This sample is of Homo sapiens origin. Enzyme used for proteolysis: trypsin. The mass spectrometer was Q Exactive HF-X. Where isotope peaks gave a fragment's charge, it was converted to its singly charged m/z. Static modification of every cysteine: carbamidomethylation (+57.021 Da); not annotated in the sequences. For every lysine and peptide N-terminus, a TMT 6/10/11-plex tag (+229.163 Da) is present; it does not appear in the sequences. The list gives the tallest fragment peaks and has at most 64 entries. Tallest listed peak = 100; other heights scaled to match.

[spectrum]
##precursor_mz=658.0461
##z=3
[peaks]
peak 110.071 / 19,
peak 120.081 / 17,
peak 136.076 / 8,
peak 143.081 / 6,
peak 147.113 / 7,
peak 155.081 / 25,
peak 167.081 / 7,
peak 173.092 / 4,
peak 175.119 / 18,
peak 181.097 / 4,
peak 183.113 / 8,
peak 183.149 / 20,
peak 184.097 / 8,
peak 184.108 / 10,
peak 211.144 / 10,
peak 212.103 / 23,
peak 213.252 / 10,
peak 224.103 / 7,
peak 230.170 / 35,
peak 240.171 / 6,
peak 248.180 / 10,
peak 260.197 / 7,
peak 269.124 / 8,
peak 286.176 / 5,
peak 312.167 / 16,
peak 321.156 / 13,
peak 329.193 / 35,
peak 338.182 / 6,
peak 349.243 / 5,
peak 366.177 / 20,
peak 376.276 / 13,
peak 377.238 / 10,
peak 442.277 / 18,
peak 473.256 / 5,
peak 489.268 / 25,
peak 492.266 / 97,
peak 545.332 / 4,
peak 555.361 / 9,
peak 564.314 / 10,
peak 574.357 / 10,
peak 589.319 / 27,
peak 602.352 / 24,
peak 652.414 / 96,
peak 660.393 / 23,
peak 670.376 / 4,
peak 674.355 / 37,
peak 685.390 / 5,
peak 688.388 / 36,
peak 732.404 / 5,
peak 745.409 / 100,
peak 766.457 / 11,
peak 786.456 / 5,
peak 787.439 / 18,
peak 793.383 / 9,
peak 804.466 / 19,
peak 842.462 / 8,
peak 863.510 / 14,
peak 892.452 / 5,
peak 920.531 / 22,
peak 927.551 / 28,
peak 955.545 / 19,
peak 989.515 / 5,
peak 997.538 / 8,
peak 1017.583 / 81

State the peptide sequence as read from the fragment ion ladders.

Converting the precursor at m/z 658.0461 (3+) to neutral mass gives 1971.116 Da.

y ladder, read from the C-terminal end, beginning with water plus a proton (19.018):
y1 175.119: +156.101 = R
y3 329.193: +154.074 = a gap that fits G + P (order open)
y4 442.277: +113.084 = L/I
y5 555.361: +113.084 = L/I
y6 652.414: +97.053 = P
y7 766.457: +114.043 = N
y8 863.510: +97.053 = P
y9 920.531: +57.021 = G
y10 1017.583: +97.052 = P
Remaining mass between the last y ion and MH+: 954.54 = a gap, not read here

Reading the b ions from the N-terminus, with a proton (1.007) as the start:
b1 377.238: +376.231 = F with the terminal +229.16
b2 492.266: +115.028 = D
b3 589.319: +97.053 = P
b4 688.388: +99.069 = V
b5 745.409: +57.021 = G
b6 842.462: +97.053 = P
b7 955.545: +113.083 = L/I

Reading, N- to C-terminus: FDPVGPLPGPNPLL[154.074 Da]R (unresolved stretches are given as masses). L is written for L/I.

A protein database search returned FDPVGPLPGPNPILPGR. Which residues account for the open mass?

154.074 = PG (calculated 154.074)
The peptide's calculated mass is 1971.114 Da.

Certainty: 99%
Explained peaks: 120.081 = immonium F, 155.081 = internal-GP, 175.119 = y1, 183.149 = internal-PL-CO, 184.108 = internal-PN-CO, 211.144 = internal-PL, 212.103 = internal-PN, 230.170 = whole tag, 269.124 = internal-GPN, 312.167 = y3-NH3, 329.193 = y3, 349.243 = a1, 366.177 = internal-PGPN, 377.238 = b1, 442.277 = y4, 492.266 = b2, 555.361 = y5, 589.319 = b3, 652.414 = y6, 660.393 = a4, 670.376 = b4-H2O, 688.388 = b4, 745.409 = b5, 766.457 = y7, 842.462 = b6, 863.510 = y8, 920.531 = y9, 927.551 = a7, 955.545 = b7, 1017.583 = y10